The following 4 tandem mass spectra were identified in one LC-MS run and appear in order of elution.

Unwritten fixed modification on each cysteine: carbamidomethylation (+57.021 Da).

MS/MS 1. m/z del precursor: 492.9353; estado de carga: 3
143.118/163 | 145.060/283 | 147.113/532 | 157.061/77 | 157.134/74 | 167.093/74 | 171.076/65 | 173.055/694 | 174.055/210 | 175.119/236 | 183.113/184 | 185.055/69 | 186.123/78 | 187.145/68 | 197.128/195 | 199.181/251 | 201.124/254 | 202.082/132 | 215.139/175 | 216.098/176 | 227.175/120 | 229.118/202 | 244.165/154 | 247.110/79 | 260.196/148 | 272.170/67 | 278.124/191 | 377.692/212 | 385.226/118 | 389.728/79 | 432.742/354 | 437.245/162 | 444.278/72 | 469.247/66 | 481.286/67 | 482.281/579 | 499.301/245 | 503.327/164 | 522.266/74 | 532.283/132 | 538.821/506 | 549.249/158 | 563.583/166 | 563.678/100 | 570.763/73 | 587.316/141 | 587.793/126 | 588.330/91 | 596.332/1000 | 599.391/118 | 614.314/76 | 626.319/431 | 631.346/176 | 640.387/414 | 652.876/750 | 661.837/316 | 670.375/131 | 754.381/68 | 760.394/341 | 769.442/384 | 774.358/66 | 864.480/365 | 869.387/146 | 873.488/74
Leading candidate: [Carbamyl]-ELDLVSHHVRTK, 0.99
Fragment matches: 145.060 [a1]; 147.113 [y1]; 173.055 [b1]; 201.124 [int. LD-CO]; 229.118 [int. LD]; 432.742 [y7(2+)]; 482.281 [y8(2+)]; 503.327 [y4]; 538.821 [y9(2+)]; 596.332 [y10(2+)]; 640.387 [y5]; 652.876 [y11(2+)]; 864.480 [y7]

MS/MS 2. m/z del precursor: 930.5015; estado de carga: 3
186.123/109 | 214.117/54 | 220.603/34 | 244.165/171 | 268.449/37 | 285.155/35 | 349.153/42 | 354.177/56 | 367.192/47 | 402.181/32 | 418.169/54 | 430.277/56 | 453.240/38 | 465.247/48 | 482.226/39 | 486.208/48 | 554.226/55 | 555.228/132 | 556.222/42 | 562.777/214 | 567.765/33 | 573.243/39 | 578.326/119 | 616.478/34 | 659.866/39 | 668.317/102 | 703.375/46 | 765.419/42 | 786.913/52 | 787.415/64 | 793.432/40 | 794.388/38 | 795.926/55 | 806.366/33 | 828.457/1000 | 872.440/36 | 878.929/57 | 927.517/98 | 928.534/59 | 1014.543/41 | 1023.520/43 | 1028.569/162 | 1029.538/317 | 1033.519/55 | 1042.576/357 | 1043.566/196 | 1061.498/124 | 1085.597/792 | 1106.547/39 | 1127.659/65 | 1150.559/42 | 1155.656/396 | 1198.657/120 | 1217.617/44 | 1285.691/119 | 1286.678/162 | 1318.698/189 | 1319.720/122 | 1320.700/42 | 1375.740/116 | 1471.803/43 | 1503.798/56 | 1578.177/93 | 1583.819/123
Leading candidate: YGIRPENVIIYGQSIGTVPSVDLAAR picked at isotope +1, 0.90
Fragment matches: 186.123 [int. NV-CO]; 214.117 [int. NV]; 349.153 [int. YGQ]; 430.277 [y4]; 465.247 [b8(2+)]; 578.326 [b10(2+)]; 659.866 [b11(2+)]; 786.913 [b14-H2O(2+)]; 787.415 [b14-NH3(2+)]; 795.926 [b14(2+)]; 828.457 [y8]; 872.440 [b16-NH3(2+)]; 927.517 [y9]; 1028.569 [y10]; 1029.538 [b19(2+)]; 1042.576 [b9]; 1085.597 [y11]; 1127.659 [a10]; 1155.656 [b10]; 1198.657 [y12]; 1285.691 [y13]; 1318.698 [b11]; 1375.740 [b12]; 1503.798 [b13]

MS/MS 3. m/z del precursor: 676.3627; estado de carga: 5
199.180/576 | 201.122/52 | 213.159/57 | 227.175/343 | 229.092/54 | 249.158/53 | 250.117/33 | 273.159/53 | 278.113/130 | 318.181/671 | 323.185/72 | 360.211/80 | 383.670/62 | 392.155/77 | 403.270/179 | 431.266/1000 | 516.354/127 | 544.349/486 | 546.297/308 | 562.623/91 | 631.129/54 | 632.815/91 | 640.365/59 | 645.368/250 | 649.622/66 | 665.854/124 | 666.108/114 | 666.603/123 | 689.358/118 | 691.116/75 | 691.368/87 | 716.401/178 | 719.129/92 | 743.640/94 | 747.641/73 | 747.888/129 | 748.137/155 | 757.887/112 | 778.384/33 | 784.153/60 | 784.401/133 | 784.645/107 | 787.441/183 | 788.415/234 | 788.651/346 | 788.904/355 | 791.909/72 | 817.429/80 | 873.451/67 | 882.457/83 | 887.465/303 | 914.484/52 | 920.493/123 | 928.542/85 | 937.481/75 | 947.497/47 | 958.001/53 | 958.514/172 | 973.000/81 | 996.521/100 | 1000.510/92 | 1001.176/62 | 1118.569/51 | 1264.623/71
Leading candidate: LLYNNVSNFGRLASTLVHLGEYQAAVDGARK picked at isotope +1, 0.90
Fragment matches: 199.180 [a2]; 213.159 [int. LV]; 227.175 [b2]; 229.092 [int. NN]; 250.117 [int. YN-CO]; 278.113 [int. YN]; 323.185 [y6(2+)]; 392.155 [int. YNN]; 431.266 [y4]; 546.297 [y5]; 632.815 [y12(2+)]; 645.368 [y6]; 689.358 [y13(2+)]; 716.401 [y7]; 757.887 [y14(2+)]; 787.441 [y8]; 887.465 [y25(3+)]; 914.484 [y17(2+)]; 920.493 [y26(3+)]; 958.001 [y18(2+)]; 958.514 [y27(3+)]; 996.521 [y28(3+)]; 1264.623 [y12]

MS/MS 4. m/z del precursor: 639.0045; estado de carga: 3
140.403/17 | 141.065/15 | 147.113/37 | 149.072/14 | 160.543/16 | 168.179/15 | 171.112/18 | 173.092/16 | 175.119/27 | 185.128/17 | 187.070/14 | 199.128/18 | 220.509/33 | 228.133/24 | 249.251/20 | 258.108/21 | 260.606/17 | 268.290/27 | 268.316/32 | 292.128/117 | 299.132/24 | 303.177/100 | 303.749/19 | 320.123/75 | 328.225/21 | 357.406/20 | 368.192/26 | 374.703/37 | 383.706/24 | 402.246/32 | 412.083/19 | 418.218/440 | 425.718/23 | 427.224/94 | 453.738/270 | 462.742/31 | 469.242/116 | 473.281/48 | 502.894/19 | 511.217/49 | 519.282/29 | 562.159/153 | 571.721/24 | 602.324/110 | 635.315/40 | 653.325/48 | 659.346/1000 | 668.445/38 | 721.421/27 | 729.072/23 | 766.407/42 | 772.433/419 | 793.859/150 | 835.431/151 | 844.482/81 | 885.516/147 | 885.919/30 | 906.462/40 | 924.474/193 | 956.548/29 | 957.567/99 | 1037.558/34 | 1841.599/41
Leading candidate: [Acetyl]-M[Oxidation]SQVAPSLSALIGEAVGAR, 0.99
Fragment matches: 175.119 [y1]; 228.133 [int. AVG]; 258.108 [int. GEA]; 303.177 [y3]; 402.246 [y4]; 473.281 [y5]; 602.324 [y6]; 659.346 [y7]; 772.433 [y8]; 885.516 [y9]; 956.548 [y10]

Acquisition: The sample under study is from Homo sapiens. Experimental condition: strain: NB4; material: cells; medium: RPMI-1640; method: label-free nanoLC-MS/MS, Q Exactive, Top10 HCD. Protein digestion was performed with trypsin. Ions fragmented via HCD.